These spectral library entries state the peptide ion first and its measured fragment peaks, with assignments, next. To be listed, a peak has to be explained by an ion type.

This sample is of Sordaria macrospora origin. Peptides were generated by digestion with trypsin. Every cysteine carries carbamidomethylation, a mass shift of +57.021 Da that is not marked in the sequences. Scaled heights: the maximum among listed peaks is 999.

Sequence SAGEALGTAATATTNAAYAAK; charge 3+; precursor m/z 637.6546
136.0733 204 imm. Y
141.0657 80 b2-H2O
145.0972 129 y3(2+)
147.1128 195 y1
155.0812 95 int TA-H2O
159.0764 663 b2
173.0920 174 int TA
185.1279 55 int AL
187.0715 371 int GE
216.0977 327 b3
218.1497 195 y2
235.1072 53 int AY
258.1081 485 int AGE
289.1876 237 y3
306.1448 69 int AAY
317.1458 90 a4
327.1281 94 b4-H2O
343.1971 86 int ALGT
345.1395 161 b4
398.1660 193 b5-H2O
416.1767 182 b5
452.2497 400 y4
511.2506 202 b6-H2O
523.2884 341 y5
529.2609 163 b6
568.2926 153 y12-H2O(2+)
594.3262 345 y6
669.3207 149 b8-H2O
687.3242 113 b8
691.3400 54 y7-NH3
708.3683 551 y7
740.3572 174 b9-H2O
758.3660 179 b9
809.4161 705 y8
811.3892 133 b10-H2O
829.4031 53 b10
892.4519 50 y9-H2O
910.4626 999 y9
912.4371 152 b11-H2O
963.4927 205 y10-H2O
981.4968 563 y10
1064.5300 286 y11-H2O
1082.5476 363 y11
1364.6692 79 y15-H2O
ID confidence: 99%

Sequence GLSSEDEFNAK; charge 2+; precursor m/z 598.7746
84.0441 20 imm. E-H2O
84.0816 48 imm. K-NH3
86.0967 335 imm. L/I
102.0553 53 imm. E
120.0811 33 imm. F
129.1025 77 y1-H2O
130.0868 12 y1-NH3
143.1180 999 a2
147.0762 82 int SS-CO
147.1126 72 y1
157.0611 50 int SS-H2O
171.1126 372 b2
175.0713 69 int SS
189.0870 17 int SE-CO
199.0723 20 int SE-H2O
200.1405 12 y2-H2O
201.1236 15 y2-NH3
217.0808 28 int SE
218.1495 85 y2
240.1345 38 b3-H2O
245.0763 35 int ED
258.1447 70 b3
262.1183 14 int FN
315.1668 43 y3-NH3
327.1658 34 b4-H2O
332.1083 11 int SED
332.1918 115 y3
426.6943 10 y7(2+)
462.2320 22 y4-NH3
479.2615 126 y4
589.7635 16 parent-H2O(2+)
590.2947 19 y5-H2O
608.3015 135 y5
723.3295 277 y6
834.3649 64 y7-H2O
852.3751 182 y7
921.3912 18 y8-H2O
939.4072 229 y8
1008.4209 56 y9-H2O
1026.4390 386 y9
ID confidence: 99%

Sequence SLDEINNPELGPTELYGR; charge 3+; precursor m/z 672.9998
171.1123 61 int LG
173.1285 425 a2
175.1187 41 y1
181.0973 44 int PT-H2O
193.0967 105 int YG-CO
199.1081 147 int PT
201.1232 145 b2
212.1029 23 int NP
221.0929 66 int YG
227.1026 186 int PE
229.0927 32 int NN
232.1400 61 y2
245.0770 97 int DE
256.1305 27 int GPT
316.1501 77 b3
328.1514 20 int PTE
340.1870 43 int PEL
358.1589 57 int LDE
385.1681 21 int GPTE
395.2013 105 y3
418.2187 135 y7(2+)
445.1913 116 b4
508.2913 172 y4
540.2701 25 b5-H2O
607.3146 35 y11-H2O(2+)
616.3149 71 y11(2+)
637.3308 173 y5
738.3765 188 y6
768.3514 22 b7-H2O
769.3334 127 b7-NH3
786.3640 116 b7
817.4163 31 y7-H2O
835.4294 611 y7
874.4363 77 y8-H2O
875.4286 27 y8-NH3
892.4523 999 y8
1005.5360 485 y9
1012.4529 55 b9
1116.5582 29 y10-H2O
1134.5696 69 y10
1213.6116 26 y11-H2O
1231.6309 175 y11
ID confidence: 99%